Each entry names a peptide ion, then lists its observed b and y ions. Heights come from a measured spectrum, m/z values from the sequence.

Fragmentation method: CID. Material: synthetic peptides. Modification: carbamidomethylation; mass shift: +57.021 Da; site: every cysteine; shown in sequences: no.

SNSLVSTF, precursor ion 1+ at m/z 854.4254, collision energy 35
289.114 5 b3
402.198 9 b4
453.234 14 y4
501.267 100 b5
566.318 5 y5
588.299 34 b6
653.350 73 y6
689.346 71 b7

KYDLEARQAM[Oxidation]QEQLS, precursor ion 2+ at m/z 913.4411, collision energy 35
407.193 4 b3
520.277 2 b4
604.294 3 y5
611.798 1 b10++
649.319 5 b5
675.827 2 b11++
720.356 2 b6
740.348 12 b12++
751.329 2 y6
804.378 48 b13++
822.366 2 y7
849.394 3 y14++
860.920 100 b14++
876.457 5 b7
1004.516 4 b8
1075.553 9 b9
1106.526 3 y9
1177.563 9 y10
1222.589 7 b10
1306.606 3 y11
1350.647 4 b11
1419.690 6 y12
1479.690 5 b12
1534.717 3 y13

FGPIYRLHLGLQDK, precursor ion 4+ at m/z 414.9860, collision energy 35
205.097 6 b2
328.852 1 b8+++
337.198 7 y6++
366.547 2 b9+++
385.554 2 b10+++
405.727 4 y7++
452.598 1 y11+++
484.949 98 y12+++
492.774 6 b8++
504.277 100 b13+++
560.304 6 y5
621.851 6 y10++
673.388 2 y6
678.393 3 y11++

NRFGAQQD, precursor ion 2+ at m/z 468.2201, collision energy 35
262.103 20 y2
271.151 44 b2
337.672 13 b6++
390.162 13 y3
401.701 100 b7++
411.199 5 y7++
418.220 12 b3
461.199 8 y4
475.241 5 b4
518.221 7 y5
546.278 23 b5
665.289 41 y6
674.337 46 b6
802.395 3 b7

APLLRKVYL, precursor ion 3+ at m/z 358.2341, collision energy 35
169.097 3 b2
396.261 3 y6++
452.803 50 y7++
471.300 4 b8++
501.329 100 y8++

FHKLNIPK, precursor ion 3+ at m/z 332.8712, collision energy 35
147.113 9 y1
244.166 16 y2
263.660 2 b4++
285.135 13 b2
292.692 1 y5++
320.682 3 b5++
356.739 21 y6++
357.250 11 y3
377.224 13 b6++
413.230 4 b3
425.750 100 b7++
471.293 4 y4
526.314 2 b4
584.377 6 y5
640.357 1 b5
753.441 2 b6

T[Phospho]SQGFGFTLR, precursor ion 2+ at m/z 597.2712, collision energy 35
175.119 13 y1
269.053 13 b2
288.203 25 y2
297.174 2 y5++
370.708 12 y6++
389.251 56 y3
397.112 42 b3
399.219 8 y7++
454.133 27 b4
463.248 43 y8++
506.764 15 y9++
536.319 46 y4
593.341 19 y5
658.223 8 b6
740.409 29 y6
797.430 100 y7
805.292 17 b7
906.339 6 b8
925.489 21 y8
1012.521 5 y9
1019.423 12 b9

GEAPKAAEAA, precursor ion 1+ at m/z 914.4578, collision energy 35
355.161 1 b4
483.256 4 b5
554.293 28 b6
560.304 6 y6
625.330 40 b7
657.357 96 y7
728.394 59 y8
754.373 76 b8
825.410 100 b9
857.436 9 y9

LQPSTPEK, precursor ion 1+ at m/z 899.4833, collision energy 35
373.208 23 y3
474.256 4 y4
527.282 3 b5
658.341 100 y6
753.378 2 b7

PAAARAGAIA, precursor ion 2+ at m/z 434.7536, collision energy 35
169.097 17 b2
203.139 6 y2
240.134 6 b3
298.169 4 b7++
311.171 4 b4
333.688 38 b8++
350.709 3 y8++
386.227 3 y9++
390.230 100 b9++
402.235 6 y5
467.272 8 b5
538.310 5 b6
558.336 7 y6
595.331 4 b7
629.373 11 y7
666.368 46 b8
700.410 57 y8
771.447 18 y9
779.452 7 b9

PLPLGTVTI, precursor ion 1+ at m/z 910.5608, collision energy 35
308.197 1 b3
421.281 5 b4
478.302 7 b5
579.350 10 b6
603.371 2 y6
678.419 38 b7
700.424 100 y7
779.466 33 b8
813.508 2 y8

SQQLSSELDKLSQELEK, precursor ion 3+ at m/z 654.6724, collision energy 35
216.098 6 b2
344.156 4 b3
457.241 4 b4
487.779 1 y8++
545.293 1 y9++
601.835 2 y10++
615.322 1 b11++
646.341 1 y5
709.872 6 y12++
733.373 4 y6
753.388 30 y13++
809.930 35 y14++
873.960 100 y15++
908.452 1 b16++